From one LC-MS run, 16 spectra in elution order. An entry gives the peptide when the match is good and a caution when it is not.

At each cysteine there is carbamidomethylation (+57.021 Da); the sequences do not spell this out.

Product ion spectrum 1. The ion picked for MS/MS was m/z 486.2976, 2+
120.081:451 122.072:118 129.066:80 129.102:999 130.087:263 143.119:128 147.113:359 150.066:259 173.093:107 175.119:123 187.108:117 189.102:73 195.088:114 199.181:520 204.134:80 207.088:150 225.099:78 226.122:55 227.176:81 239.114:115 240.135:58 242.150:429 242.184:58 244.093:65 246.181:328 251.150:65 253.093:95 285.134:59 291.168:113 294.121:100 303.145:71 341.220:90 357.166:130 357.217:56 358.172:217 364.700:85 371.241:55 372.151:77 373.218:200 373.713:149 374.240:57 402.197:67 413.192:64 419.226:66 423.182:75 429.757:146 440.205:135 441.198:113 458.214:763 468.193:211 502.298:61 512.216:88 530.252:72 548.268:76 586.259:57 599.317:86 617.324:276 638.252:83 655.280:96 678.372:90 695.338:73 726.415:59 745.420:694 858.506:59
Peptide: LIKDQQVK
Probability: 0.99
Mods: none | Explained intensity: 44% | Cleavages seen: 7 of 7 | Measured neutral mass: 970.581 Da | Residues the ladder does not order: none
Fragment matches: y1 at 147.113; y2 at 246.181; y3 at 374.240; y4 at 502.298; y5 at 617.324; y6 at 745.420; y6++ at 373.218; y7 at 858.506; y7++ at 429.757; b2 at 227.176; b6 at 726.415; y1-H2O at 129.102; y1-NH3 at 130.087; y3-NH3 at 357.217; y5-H2O at 599.317; y6-NH3++ at 364.700; b5-NH3++ at 291.168; a2 at 199.181; int. DQQ at 372.151

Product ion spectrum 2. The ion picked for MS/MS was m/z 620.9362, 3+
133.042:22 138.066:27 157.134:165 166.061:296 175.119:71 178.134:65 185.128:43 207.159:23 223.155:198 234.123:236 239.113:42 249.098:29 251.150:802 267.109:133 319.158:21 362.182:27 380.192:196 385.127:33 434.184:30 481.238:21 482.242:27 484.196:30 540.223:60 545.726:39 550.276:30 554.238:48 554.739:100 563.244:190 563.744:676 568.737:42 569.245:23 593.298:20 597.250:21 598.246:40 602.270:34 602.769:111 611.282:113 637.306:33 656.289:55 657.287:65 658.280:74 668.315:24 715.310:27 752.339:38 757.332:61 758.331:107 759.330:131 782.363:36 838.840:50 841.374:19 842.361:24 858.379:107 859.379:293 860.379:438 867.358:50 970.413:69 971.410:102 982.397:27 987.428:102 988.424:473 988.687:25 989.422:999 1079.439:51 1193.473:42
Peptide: ALSCHVNPDDDSSCKR
Probability: 0.90
Mods: only the fixed ones | Explained intensity: 11% | Cleavages seen: 11 of 15 | Measured neutral mass: 1859.787 Da | Residues the ladder does not order: A1-L2, S3-C4, S13-K15
Fragment matches: y1 at 175.119; y4 at 550.276; y5 at 637.306; y5++ at 319.158; y6 at 752.339; y7 at 867.358; y7++ at 434.184; y8 at 982.397; y9 at 1079.439; y9++ at 540.223; y10 at 1193.473; y10++ at 597.250; y12++ at 715.310; y14++ at 838.840; b2 at 185.128; b5 at 569.245; b6 at 668.315; b7 at 782.363; a2 at 157.134; imm. C(cam) at 133.042

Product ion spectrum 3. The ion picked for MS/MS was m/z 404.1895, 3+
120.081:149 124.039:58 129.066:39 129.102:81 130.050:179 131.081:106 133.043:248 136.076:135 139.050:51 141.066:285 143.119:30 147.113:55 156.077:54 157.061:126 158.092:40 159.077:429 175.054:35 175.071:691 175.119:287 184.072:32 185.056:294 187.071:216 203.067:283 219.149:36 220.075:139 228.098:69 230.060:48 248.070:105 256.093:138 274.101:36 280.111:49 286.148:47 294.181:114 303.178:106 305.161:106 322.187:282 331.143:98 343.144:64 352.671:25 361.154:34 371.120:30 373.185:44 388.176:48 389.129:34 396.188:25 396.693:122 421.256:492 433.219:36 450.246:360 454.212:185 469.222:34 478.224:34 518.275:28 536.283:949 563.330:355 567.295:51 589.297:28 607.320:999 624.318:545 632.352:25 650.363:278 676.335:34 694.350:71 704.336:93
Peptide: KYADYTM[Oxidation]FR
Probability: 0.90
Mods: oxidation on M7 | Explained intensity: 10% | Cleavages seen: 4 of 8 | Measured neutral mass: 1209.547 Da | Residues the ladder does not order: K1-D4, Y5-T6
Fragment matches: y1 at 175.119; y2 at 322.187; y3 at 469.222; b4 at 478.224; y1-NH3 at 158.092; y2-NH3 at 305.161; imm. F at 120.081; imm. Y at 136.076

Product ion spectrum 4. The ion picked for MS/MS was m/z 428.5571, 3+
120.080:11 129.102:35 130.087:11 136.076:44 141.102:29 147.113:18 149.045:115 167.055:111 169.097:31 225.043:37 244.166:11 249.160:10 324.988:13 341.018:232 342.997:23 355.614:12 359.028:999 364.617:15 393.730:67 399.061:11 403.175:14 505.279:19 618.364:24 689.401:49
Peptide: YIYHHFYLK
Probability: 0.60
Measured neutral mass: 1282.649 Da
Fragment matches: y1 at 147.113; y1-H2O at 129.102; y1-NH3 at 130.087; a2 at 249.160; imm. F at 120.080; imm. Y at 136.076

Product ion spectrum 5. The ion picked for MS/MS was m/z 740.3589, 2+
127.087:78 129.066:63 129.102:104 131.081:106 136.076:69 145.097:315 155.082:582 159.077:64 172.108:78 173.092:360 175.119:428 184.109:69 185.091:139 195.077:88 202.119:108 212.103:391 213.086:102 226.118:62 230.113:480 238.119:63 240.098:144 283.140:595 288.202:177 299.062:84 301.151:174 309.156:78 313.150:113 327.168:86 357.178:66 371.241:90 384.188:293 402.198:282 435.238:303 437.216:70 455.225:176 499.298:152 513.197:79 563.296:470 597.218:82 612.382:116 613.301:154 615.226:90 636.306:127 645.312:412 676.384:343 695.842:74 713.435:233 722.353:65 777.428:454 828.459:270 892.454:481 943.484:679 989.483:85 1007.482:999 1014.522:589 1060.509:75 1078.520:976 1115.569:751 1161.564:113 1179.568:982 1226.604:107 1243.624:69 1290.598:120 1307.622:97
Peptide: ATQTADDTLQM[Oxidation]IR
Probability: 0.99
Mods: oxidation on M11 | Explained intensity: 84% | Cleavages seen: 11 of 12 | Measured neutral mass: 1478.703 Da | Residues the ladder does not order: A1-T2
Fragment matches: y1 at 175.119; y2 at 288.202; y3 at 435.238; y4 at 563.296; y5 at 676.384; y6 at 777.428; y7 at 892.454; y8 at 1007.482; y9 at 1078.520; y10 at 1179.568; y11 at 1307.622; b2 at 173.092; b3 at 301.151; b4 at 402.198; y3-CH4SO at 371.241; y4-CH4SO at 499.298; y5-CH4SO at 612.382; y6-CH4SO at 713.435; y7-CH4SO at 828.459; y8-CH4SO at 943.484; y9-CH4SO at 1014.522; y9-H2O at 1060.509; y10-CH4SO at 1115.569; y10-H2O at 1161.564; y11-CH4SO at 1243.624; y11-NH3 at 1290.598; y11-H2O++ at 645.312; y12-H2O++ at 695.842; b2-H2O at 155.082; b3-H2O at 283.140; b4-H2O at 384.188; b5-H2O at 455.225; a2 at 145.097; int. TQ-CO at 202.119; int. TQ-H2O at 212.103; int. TQ at 230.113

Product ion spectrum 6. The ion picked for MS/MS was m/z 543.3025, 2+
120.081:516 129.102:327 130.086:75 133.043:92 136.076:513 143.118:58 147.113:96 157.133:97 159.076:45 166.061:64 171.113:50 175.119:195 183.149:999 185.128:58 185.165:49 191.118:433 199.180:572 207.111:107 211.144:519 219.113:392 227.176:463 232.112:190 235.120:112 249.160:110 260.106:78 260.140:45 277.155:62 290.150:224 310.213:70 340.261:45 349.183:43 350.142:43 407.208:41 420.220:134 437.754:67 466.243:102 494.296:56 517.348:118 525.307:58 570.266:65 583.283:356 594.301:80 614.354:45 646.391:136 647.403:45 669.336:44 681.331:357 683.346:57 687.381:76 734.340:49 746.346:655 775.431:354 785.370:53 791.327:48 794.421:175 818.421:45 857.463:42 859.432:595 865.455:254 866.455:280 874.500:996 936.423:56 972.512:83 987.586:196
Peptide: LLIYYASSR
Probability: 0.99
Mods: none | Explained intensity: 29% | Cleavages seen: 7 of 8 | Measured neutral mass: 1084.590 Da | Residues the ladder does not order: none
Fragment matches: y1 at 175.119; y3 at 349.183; y4 at 420.220; y5 at 583.283; y6 at 746.346; y7 at 859.432; y8 at 972.512; b2 at 227.176; b3 at 340.261; a2 at 199.180; imm. Y at 136.076

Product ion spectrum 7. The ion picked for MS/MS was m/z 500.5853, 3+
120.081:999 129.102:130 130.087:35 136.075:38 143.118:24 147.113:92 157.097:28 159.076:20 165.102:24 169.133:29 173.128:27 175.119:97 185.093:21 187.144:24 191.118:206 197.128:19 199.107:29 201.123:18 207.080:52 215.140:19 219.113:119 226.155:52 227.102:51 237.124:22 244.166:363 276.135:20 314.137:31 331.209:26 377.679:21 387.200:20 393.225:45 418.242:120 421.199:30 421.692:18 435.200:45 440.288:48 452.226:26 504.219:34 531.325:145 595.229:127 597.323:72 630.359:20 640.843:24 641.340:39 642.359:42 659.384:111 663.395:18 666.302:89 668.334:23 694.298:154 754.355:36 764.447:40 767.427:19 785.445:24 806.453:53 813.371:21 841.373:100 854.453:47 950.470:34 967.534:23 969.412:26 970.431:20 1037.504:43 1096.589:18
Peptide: RYDCVFQLSGVR
Probability: 0.99
Mods: only the fixed ones | Explained intensity: 54% | Cleavages seen: 8 of 11 | Measured neutral mass: 1498.734 Da | Residues the ladder does not order: R1-D3, G10-V11
Fragment matches: y1 at 175.119; y3 at 331.209; y4 at 418.242; y5 at 531.325; y6 at 659.384; y7 at 806.453; b3 at 435.200; b4 at 595.229; b5 at 694.298; b6 at 841.373; y6-NH3 at 642.359; a5 at 666.302; a6 at 813.371; int. GV-CO at 129.102; int. GV at 157.097; int. LS-CO at 173.128; int. LS at 201.123; int. FQ at 276.135; imm. F at 120.081; imm. Y at 136.075

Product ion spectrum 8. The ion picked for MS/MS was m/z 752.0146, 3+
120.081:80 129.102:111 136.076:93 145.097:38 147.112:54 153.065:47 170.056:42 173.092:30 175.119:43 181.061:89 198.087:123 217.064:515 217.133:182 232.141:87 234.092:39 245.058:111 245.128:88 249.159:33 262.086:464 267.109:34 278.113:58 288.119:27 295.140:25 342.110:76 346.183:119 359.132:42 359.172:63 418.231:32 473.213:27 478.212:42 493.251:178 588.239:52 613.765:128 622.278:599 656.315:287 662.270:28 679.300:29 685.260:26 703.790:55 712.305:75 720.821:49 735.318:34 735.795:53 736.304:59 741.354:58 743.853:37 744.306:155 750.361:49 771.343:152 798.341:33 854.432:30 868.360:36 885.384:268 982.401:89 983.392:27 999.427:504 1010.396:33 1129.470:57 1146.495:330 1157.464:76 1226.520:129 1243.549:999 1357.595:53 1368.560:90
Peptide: TADMEHLGIM[Oxidation]GPMIHADVGDK
Probability: 0.65
Competing matches: TADMEHLGIMGPM[Oxidation]IHADVGDK - 0.25
Measured neutral mass: 2253.022 Da
Fragment matches for the first candidate: y1 at 147.112; y4 at 418.231; y7 at 741.354; y8 at 854.432; y9++ at 493.251; b2 at 173.092; b3 at 288.119; b6 at 685.260; b7 at 798.341; y1-H2O at 129.102; a2 at 145.097
Probably mixed in: M[Oxidation]NPFNNDYFNGR/2 at m/z 752.82, with y1 at 175.119; y2 at 232.141; b2 at 262.086; y3 at 346.183; y5 at 656.315; y6 at 771.343; y7 at 885.384; y8 at 999.427; y9 at 1146.495; y10 at 1243.549; y11 at 1357.595

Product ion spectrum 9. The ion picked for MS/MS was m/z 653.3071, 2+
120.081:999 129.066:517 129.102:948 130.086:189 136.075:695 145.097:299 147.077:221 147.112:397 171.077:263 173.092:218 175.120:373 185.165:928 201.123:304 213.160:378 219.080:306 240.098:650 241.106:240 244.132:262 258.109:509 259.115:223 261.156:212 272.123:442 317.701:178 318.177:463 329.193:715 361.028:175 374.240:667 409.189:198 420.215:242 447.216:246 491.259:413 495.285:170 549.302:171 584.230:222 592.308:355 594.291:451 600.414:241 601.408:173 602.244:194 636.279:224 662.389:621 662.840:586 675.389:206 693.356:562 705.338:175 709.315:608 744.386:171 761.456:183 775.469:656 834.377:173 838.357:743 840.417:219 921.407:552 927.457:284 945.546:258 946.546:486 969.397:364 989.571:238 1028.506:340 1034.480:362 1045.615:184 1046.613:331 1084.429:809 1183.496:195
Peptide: DGVLSEFNDPGR
Probability: 0.99
Mods: none | Explained intensity: 17% | Cleavages seen: 6 of 11 | Measured neutral mass: 1304.600 Da | Residues the ladder does not order: D1-V3, F7-D9, P10-G11
Fragment matches: y1 at 175.120; y3 at 329.193; y6 at 705.338; y7 at 834.377; y8 at 921.407; y9 at 1034.480; b3 at 272.123; a3 at 244.132; imm. F at 120.081
Probably mixed in: KKYELLVDMEDFEGNK/3 at m/z 653.32, with y1 at 147.112; y2 at 261.156; y3 at 318.177; b4 at 549.302; y5 at 594.291; b5 at 662.389; y6 at 709.315; b6 at 775.469; y7 at 838.357; y8 at 969.397; b8 at 989.571; y9 at 1084.429; y10 at 1183.496

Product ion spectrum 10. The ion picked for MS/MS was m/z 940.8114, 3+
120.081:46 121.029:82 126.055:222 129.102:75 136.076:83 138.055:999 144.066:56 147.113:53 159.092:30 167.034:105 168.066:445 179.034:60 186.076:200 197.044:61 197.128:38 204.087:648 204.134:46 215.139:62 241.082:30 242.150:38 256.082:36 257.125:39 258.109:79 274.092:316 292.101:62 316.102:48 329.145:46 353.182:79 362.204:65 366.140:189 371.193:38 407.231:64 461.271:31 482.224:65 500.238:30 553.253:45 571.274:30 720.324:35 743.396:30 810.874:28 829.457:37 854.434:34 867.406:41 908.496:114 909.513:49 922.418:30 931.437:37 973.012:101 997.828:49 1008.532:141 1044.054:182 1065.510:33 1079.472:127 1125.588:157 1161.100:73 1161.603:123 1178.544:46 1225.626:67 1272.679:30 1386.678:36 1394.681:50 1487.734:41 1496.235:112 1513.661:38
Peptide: ELQEAYAAEGTATGRPQLMLSAAVSAGK
Probability: 0.90
Mods: none | Explained intensity: 28% | Cleavages seen: 12 of 27 | Measured neutral mass: 2819.412 Da | Residues the ladder does not order: E1-Q3, G10-T11, A12-A23, S25-A26
Fragment matches: y1 at 147.113; y2 at 204.134; y4 at 362.204; y5 at 461.271; y17++ at 829.457; y19++ at 908.496; y20++ at 973.012; y21++ at 1008.532; y22++ at 1044.054; y23++ at 1125.588; y24++ at 1161.100; y25++ at 1225.626; b3 at 371.193; b4 at 500.238; b5 at 571.274; y1-H2O at 129.102; b3-H2O at 353.182; b4-H2O at 482.224; a2 at 215.139; int. AAV at 242.150; int. AEG at 258.109; int. QEA at 329.145; imm. Y at 136.076; y24++ M+1 at 1161.603

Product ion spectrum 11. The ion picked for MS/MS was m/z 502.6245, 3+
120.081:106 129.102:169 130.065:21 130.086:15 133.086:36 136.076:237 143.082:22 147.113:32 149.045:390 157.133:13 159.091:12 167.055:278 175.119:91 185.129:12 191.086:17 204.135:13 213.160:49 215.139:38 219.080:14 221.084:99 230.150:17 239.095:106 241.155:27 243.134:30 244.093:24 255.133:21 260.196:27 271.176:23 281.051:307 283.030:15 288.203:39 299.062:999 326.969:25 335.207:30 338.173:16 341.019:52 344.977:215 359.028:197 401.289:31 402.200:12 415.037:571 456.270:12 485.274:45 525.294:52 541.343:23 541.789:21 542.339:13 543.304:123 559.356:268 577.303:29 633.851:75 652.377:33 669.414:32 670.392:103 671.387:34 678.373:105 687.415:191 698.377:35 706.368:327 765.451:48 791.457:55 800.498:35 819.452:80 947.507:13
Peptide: RIWSYLQGTLLR
Probability: 0.99
Mods: none | Explained intensity: 30% | Cleavages seen: 8 of 11 | Measured neutral mass: 1504.852 Da | Residues the ladder does not order: R1-W3, G8-T9
Fragment matches: y1 at 175.119; y2 at 288.203; y3 at 401.289; y5 at 559.356; y6 at 687.415; y7 at 800.498; b3 at 456.270; b4 at 543.304; b5 at 706.368; b6 at 819.452; b7 at 947.507; y2-NH3 at 271.176; y5-H2O at 541.343; y6-NH3 at 670.392; y6-H2O++ at 335.207; b4-H2O at 525.294; a5 at 678.373; a6 at 791.457; imm. Y at 136.076; imm. W at 159.091

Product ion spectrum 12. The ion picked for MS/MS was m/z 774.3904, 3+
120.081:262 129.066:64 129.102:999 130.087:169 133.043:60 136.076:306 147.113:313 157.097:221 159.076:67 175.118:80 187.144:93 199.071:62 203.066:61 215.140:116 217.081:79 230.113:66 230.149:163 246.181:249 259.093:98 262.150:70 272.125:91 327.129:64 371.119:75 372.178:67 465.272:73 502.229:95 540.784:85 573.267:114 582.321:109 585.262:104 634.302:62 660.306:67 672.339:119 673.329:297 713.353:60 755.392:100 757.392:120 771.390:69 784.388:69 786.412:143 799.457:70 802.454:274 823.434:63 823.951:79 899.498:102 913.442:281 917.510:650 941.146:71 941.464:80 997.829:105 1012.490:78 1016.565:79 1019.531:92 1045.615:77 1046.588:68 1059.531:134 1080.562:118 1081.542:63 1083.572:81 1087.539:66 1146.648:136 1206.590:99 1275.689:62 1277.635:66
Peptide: RIVGGDDAEVASAPWQVM[Oxidation]LYK
Probability: 0.90
Mods: oxidation on M18 | Explained intensity: 29% | Cleavages seen: 6 of 20 | Measured neutral mass: 2320.149 Da | Residues the ladder does not order: R1-D7, A11-A13, P14-Y20
Fragment matches: y1 at 147.113; y8 at 1080.562; y8++ at 540.784; b7 at 713.353; b8 at 784.388; b9 at 913.442; b10 at 1012.490; y1-H2O at 129.102; y1-NH3 at 130.087; imm. Y at 136.076

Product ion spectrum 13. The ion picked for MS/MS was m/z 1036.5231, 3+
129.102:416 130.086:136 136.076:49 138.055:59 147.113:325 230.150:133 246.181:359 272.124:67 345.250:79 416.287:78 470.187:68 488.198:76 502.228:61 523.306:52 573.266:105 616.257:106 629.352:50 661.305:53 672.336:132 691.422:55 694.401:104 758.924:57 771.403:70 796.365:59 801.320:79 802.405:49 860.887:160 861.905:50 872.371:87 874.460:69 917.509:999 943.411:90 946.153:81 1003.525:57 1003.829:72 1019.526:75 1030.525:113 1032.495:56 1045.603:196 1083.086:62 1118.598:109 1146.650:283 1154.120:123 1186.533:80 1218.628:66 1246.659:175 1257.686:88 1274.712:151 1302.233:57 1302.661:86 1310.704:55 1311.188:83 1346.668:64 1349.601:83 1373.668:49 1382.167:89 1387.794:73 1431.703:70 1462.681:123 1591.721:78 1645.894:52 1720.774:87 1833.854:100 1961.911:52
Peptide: VGDSEQGQAAKDYIEELQTKPEFQAVVK
Probability: 0.99
Mods: none | Explained intensity: 84% | Cleavages seen: 19 of 27 | Measured neutral mass: 3106.547 Da | Residues the ladder does not order: V1-D3, S4-E5, G7-Q8, K11-D12, P21-Q24
Fragment matches: y1 at 147.113; y2 at 246.181; y3 at 345.250; y4 at 416.287; y8 at 917.509; y9 at 1045.603; y9++ at 523.306; y10 at 1146.650; y11 at 1274.712; y12 at 1387.794; y12++ at 694.401; y13++ at 758.924; y14 at 1645.894; y18++ at 1083.086; y19++ at 1118.598; y20++ at 1154.120; y22++ at 1246.659; y25+++ at 946.153; b3 at 272.124; b5 at 488.198; b6 at 616.257; b9 at 872.371; b10 at 943.411; b12 at 1186.533; b13 at 1349.601; b14 at 1462.681; b15 at 1591.721; b15++ at 796.365; b16 at 1720.774; b16++ at 860.887; b17 at 1833.854; b18 at 1961.911; b25++ at 1382.167; b26++ at 1431.703; y1-NH3 at 130.086; y11-NH3 at 1257.686; y11-NH3++ at 629.352; b5-H2O at 470.187; a2 at 129.102; parent-H2O+++ at 1030.525; int. TK at 230.150; int. PEFQ at 502.228; int. PEFQA at 573.266; int. PEFQAV at 672.336; imm. Y at 136.076

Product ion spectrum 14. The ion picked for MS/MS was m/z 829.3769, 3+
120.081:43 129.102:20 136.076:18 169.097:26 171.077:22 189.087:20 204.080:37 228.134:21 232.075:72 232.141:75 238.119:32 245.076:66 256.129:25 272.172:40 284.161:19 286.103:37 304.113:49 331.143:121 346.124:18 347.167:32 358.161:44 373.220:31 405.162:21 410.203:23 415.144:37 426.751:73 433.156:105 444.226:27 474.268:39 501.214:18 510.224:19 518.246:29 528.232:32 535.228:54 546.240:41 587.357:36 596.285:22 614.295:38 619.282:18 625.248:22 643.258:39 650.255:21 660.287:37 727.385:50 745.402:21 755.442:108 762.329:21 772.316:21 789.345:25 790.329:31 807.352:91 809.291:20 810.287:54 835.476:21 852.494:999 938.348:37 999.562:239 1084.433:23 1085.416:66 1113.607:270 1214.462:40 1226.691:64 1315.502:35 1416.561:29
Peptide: CAVITSIPASATTEFQCNGMDGR
Probability: 0.90
Mods: only the fixed ones | Explained intensity: 16% | Cleavages seen: 9 of 22 | Measured neutral mass: 2485.109 Da | Residues the ladder does not order: C1-A2, T5-I7, P8-E14, F15-Q16, C17-N18, G19-M20, G22-R23
Fragment matches: y2 at 232.141; y3 at 347.167; y5 at 535.228; y7 at 809.291; y7++ at 405.162; y9 at 1084.433; b2 at 232.075; b3 at 331.143; b4 at 444.226; b7 at 745.402; b6-H2O at 614.295; b7-H2O at 727.385; a2 at 204.080; imm. F at 120.081
Probably mixed in: STDELNFPPALTTPR/2 at m/z 829.92, with b2 at 189.087; y2 at 272.172; b3 at 304.113; y3 at 373.220; b4 at 433.156; y4 at 474.268; b5 at 546.240; b6 at 660.287; y7 at 755.442; b7 at 807.352; y8 at 852.494; y9 at 999.562; y10 at 1113.607; y11 at 1226.691

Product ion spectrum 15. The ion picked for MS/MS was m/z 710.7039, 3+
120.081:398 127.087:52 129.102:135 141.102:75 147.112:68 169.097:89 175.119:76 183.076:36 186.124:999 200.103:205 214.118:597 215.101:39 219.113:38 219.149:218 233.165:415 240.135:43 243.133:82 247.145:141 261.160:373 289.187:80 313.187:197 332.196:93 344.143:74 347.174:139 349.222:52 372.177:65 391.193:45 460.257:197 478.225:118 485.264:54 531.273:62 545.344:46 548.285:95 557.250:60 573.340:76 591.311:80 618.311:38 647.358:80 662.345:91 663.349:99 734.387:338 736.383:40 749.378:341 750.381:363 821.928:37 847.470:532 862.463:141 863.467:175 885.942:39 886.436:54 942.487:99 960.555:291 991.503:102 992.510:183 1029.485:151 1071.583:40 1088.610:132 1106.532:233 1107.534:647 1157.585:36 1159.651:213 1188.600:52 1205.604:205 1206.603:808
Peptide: FVLEEILEKPDAGASPDATK
Probability: 0.90
Mods: none | Explained intensity: 15% | Cleavages seen: 7 of 19 | Measured neutral mass: 2129.090 Da | Residues the ladder does not order: F1-V2, I6-E8, P10-S15, P16-T19
Fragment matches: y1 at 147.112; y5 at 531.273; y11 at 1029.485; y12 at 1157.585; y17++ at 885.942; y18++ at 942.487; b2 at 247.145; b5 at 618.311; b19++ at 992.510; y1-H2O at 129.102; a2 at 219.149; imm. F at 120.081; y17++ M+1 at 886.436
Probably mixed in: NVVDEISALSSER/2 at m/z 709.86, with y1 at 175.119; b2 at 214.118; b3 at 313.187; y3 at 391.193; y4 at 478.225; y5 at 591.311; y6 at 662.345; y7 at 749.378; y8 at 862.463; y9 at 991.503; y10 at 1106.532; y11 at 1205.604

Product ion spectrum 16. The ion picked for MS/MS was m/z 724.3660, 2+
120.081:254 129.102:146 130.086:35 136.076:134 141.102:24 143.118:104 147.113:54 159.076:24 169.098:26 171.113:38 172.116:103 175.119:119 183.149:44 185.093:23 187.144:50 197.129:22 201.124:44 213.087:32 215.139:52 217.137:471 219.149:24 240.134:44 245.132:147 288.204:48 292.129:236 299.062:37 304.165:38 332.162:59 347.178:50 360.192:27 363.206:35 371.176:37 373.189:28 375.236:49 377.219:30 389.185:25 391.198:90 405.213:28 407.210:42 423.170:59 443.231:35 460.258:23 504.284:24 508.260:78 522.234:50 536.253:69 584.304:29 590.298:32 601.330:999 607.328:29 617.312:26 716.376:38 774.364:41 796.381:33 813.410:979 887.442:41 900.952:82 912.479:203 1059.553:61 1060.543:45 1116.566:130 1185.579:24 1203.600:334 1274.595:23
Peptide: MLSGFVPDPESLR
Probability: 0.99
Mods: none | Explained intensity: 75% | Cleavages seen: 10 of 12 | Measured neutral mass: 1446.717 Da | Residues the ladder does not order: M1-L2, P7-D8
Fragment matches: y1 at 175.119; y2 at 288.204; y3 at 375.236; y4 at 504.284; y5 at 601.330; y7 at 813.410; y7++ at 407.210; y8 at 912.479; y9 at 1059.553; y10 at 1116.566; y11 at 1203.600; b2 at 245.132; b3 at 332.162; b4 at 389.185; b5 at 536.253; y5-NH3 at 584.304; y7-NH3 at 796.381; y11-H2O at 1185.579; b4-H2O at 371.176; b6-H2O at 617.312; a2 at 217.137; a3 at 304.165; a5 at 508.260; int. PD-CO at 185.093; int. VP at 197.129; int. LS at 201.124; int. PD at 213.087; int. SGF at 292.129; int. SGFV at 391.198; int. LSGF at 405.213; imm. F at 120.081

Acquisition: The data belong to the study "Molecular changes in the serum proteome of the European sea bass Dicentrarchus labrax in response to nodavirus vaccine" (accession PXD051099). Sample from Dicentrarchus labrax. Protease: trypsin. The mass spectrometer used for acquisition was Orbitrap Exploris 480.